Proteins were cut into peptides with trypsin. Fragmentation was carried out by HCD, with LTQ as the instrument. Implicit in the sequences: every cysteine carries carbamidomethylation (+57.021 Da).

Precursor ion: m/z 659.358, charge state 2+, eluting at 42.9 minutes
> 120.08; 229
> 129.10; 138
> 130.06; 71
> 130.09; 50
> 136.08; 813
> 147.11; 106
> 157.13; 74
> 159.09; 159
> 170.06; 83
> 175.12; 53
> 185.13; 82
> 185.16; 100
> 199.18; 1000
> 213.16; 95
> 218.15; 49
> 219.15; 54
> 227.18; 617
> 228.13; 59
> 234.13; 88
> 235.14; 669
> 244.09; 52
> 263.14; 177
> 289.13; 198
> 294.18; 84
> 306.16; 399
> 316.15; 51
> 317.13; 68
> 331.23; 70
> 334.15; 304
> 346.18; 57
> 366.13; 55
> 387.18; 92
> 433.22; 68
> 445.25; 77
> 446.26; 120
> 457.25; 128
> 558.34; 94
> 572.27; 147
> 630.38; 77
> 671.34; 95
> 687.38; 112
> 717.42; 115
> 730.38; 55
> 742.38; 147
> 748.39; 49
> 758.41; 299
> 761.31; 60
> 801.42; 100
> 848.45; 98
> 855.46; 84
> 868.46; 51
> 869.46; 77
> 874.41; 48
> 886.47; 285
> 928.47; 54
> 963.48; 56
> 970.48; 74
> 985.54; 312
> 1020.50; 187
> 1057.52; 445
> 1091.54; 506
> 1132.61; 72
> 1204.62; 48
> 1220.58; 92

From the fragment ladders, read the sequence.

The precursor sits at m/z 659.358 with charge 2+, so the neutral mass is 1316.701 Da.

y series, read from the C-terminus, beginning at water plus a proton (19.018):
y1 147.11: +128.09 = K
y2 218.15: +71.04 = A
y3 331.23: +113.08 = L/I
y4 446.26: +115.03 = D
y6 630.38: +184.12 = a gap (could be A + L/I, in either order)
y8 848.45: +218.07 = a gap (could be A + M(+15.99), or M + S, in either order)
y9 963.48: +115.03 = D
y10 1020.50: +57.02 = G
y11 1091.54: +71.04 = A
y12 1204.62: +113.08 = L/I
Spacing between the final y ion and MH+: 113.09 = L/I

The steps fix LLAGD<gap 218.07><gap 184.12>DLAK, where a mass stands for residues that they leave open. L is written for L/I.

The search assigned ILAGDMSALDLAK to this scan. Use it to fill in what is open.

The gap of 218.07 is MS, calculated 218.073.
The gap of 184.12 is AL, calculated 184.121.
Total: 1316.701 Da calculated, 1316.701 Da from the precursor.

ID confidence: 99%
Interpreted peaks:
  129.10 y(1)-H2O+
  130.09 y(1)-NH3+
  147.11 y(1)+
  199.18 a(2)+
  218.15 y(2)+
  227.18 b(2)+
  244.09 internal-AGD
  331.23 y(3)+
  387.18 internal-SALD
  446.26 y(4)+
  630.38 y(6)+
  848.45 y(8)+
  963.48 y(9)+
  1020.50 y(10)+
  1091.54 y(11)+
  1204.62 y(12)+
Probably mixed in: WFVQAELVNGR (2+), giving y(1)+ 175.12, b(2)+ 334.15, y(3)+ 346.18, b(3)+ 433.22, y(4)+ 445.25, y(5)+ 558.34, y(6)+ 687.38, y(7)+ 758.41, y(8)+ 886.47, y(9)+ 985.54, y(10)+ 1132.61